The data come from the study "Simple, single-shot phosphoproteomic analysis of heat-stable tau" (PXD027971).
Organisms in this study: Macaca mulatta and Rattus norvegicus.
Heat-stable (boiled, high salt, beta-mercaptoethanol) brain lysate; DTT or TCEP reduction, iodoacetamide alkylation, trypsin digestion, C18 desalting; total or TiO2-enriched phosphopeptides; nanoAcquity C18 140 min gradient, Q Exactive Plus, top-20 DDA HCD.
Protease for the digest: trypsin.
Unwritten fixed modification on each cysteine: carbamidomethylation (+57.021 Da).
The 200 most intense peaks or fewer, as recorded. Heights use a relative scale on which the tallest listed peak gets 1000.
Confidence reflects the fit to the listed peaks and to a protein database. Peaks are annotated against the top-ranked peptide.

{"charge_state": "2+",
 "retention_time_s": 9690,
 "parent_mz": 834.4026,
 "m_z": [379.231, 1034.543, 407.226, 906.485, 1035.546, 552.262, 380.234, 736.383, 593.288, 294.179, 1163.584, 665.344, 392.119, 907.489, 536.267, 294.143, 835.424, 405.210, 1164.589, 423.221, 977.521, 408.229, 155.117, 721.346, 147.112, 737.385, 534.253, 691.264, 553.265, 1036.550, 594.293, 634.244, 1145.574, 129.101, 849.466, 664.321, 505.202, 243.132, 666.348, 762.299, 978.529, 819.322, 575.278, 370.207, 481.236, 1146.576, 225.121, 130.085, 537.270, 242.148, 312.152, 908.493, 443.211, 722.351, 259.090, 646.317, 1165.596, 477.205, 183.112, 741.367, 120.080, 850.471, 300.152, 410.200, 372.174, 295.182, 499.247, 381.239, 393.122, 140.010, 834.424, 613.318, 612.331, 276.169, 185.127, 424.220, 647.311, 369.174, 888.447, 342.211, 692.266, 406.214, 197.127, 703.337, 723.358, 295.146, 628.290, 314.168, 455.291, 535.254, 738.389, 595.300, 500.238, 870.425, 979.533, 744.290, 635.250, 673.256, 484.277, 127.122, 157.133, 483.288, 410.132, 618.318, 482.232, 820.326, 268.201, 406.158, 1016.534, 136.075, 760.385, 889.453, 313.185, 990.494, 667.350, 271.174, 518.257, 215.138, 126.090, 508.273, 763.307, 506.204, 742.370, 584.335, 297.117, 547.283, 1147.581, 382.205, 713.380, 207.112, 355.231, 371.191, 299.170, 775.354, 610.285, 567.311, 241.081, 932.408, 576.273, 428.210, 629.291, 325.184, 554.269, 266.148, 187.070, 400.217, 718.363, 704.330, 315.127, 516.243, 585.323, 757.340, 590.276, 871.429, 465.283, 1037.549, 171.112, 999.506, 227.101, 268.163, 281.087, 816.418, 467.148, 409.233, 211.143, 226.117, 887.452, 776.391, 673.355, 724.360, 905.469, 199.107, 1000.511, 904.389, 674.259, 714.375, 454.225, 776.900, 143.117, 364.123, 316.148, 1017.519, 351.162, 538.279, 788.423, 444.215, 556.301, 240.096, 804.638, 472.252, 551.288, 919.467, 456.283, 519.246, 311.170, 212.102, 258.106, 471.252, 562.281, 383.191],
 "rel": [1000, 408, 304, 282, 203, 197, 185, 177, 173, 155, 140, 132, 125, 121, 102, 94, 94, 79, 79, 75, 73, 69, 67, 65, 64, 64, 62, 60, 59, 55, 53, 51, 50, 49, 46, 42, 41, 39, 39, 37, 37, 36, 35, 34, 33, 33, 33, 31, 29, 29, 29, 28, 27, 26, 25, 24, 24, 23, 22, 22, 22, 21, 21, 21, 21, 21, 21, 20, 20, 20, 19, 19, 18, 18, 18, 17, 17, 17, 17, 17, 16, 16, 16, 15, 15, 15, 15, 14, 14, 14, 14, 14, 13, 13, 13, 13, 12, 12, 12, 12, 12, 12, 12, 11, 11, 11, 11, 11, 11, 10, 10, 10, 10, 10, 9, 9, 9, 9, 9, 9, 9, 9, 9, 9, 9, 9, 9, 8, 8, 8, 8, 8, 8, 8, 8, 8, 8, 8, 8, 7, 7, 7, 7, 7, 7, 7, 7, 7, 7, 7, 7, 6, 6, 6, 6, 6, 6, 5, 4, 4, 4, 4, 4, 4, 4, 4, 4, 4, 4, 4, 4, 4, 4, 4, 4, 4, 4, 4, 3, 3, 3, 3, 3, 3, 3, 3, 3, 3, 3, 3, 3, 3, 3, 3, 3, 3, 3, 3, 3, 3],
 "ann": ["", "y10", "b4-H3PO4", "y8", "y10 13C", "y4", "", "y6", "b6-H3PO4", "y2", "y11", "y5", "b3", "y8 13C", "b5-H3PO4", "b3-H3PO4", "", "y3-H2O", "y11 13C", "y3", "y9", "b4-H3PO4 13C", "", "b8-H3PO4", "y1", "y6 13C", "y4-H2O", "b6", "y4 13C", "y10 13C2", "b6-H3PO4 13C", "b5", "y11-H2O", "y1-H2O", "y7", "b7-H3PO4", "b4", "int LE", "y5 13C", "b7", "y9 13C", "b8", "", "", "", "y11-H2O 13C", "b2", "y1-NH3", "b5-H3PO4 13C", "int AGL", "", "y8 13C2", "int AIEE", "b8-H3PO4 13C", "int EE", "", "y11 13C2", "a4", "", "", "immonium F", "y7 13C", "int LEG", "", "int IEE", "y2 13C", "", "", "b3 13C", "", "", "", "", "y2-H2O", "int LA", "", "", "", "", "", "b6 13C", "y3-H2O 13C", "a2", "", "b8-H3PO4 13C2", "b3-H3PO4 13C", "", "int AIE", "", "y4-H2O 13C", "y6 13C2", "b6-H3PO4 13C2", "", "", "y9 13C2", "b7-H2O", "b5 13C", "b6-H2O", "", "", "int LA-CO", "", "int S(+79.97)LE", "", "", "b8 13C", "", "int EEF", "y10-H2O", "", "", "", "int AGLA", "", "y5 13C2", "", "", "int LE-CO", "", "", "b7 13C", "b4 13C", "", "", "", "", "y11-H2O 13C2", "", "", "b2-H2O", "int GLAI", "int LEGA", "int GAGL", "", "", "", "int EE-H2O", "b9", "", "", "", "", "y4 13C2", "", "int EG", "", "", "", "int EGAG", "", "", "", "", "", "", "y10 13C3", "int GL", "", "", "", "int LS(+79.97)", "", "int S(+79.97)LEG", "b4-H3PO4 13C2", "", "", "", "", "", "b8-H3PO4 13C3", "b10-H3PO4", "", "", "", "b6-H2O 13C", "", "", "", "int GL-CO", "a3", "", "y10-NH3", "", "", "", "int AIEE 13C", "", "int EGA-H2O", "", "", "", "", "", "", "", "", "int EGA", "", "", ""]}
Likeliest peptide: (-17.03)-QLS(+79.97)LEGAGLAIEEFK
How sure: secure, 99%
Formula: C72H115N16O27P
Error: +3.1 ppm
Explained intensity: 68%
Backbone bonds with an ion: 13 of 14
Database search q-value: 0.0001
Species: Rattus norvegicus
Order not fixed by the main ion series: Q1-L2